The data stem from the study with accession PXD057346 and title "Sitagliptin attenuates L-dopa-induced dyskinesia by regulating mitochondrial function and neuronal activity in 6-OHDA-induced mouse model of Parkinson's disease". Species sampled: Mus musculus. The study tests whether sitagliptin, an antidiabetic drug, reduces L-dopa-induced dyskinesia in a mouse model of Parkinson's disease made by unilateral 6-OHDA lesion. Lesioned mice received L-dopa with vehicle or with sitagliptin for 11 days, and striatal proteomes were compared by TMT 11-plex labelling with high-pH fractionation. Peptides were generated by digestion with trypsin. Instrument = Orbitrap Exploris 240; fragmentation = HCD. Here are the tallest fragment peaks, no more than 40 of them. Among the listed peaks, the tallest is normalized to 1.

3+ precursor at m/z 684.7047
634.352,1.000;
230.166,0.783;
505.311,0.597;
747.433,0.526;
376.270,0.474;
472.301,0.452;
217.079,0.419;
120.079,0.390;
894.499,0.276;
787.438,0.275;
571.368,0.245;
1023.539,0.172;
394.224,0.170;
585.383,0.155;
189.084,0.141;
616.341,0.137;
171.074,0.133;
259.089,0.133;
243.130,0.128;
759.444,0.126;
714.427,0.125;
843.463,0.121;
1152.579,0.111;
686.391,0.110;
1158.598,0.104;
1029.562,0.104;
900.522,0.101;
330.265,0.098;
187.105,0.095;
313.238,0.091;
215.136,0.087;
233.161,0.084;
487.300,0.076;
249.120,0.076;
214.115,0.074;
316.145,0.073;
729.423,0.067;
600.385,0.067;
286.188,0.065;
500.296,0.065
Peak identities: 376.270 (y1), 505.311 (y2), 634.352 (y3), 747.433 (y4), 894.499 (y5), 1023.539 (y6), 1152.579 (y7), 217.079 (b2), 316.145 (b3), 787.438 (b5), 394.224 (b5++), 900.522 (b6), 1029.562 (b7), 1158.598 (b8), 487.300 (y2-H2O), 616.341 (y3-H2O), 729.423 (y4-H2O), 189.084 (a2), 759.444 (a5), 214.115 (internal-VN), 215.136 (internal-IE-CO), 243.130 (internal-IE), 259.089 (internal-EE), 472.301 (internal-NK(+229.16)), 571.368 (internal-VNK(+229.16)), 585.383 (internal-NK(+229.16)I), 600.385 (internal-K(+229.16)IE), 686.391 (internal-DVNK(+229.16)), 714.427 (internal-NK(+229.16)IE), 120.079 (imm F), 230.166 (intact tag)
Ranked matches:
* TDVNK(+229.16)IEEFLEEK(+229.16), 99%
PTMs: a TMT 6/10/11-plex tag on K5 and a TMT 6/10/11-plex tag on K13
Elemental formula: C86[13C]8H152N18[15N]2O30
Theoretical neutral mass: 2051.1192 Da
Precursor error: -13.1 ppm
Bond coverage: 10 of 12
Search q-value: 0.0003
From protein: Chloride intracellular channel protein 6 (Clic6, Q8BHB9)
Protein's organism: Mus musculus
Measured neutral mass: 2051.092 Da
Order taken from the database: T1-D2, N4-K5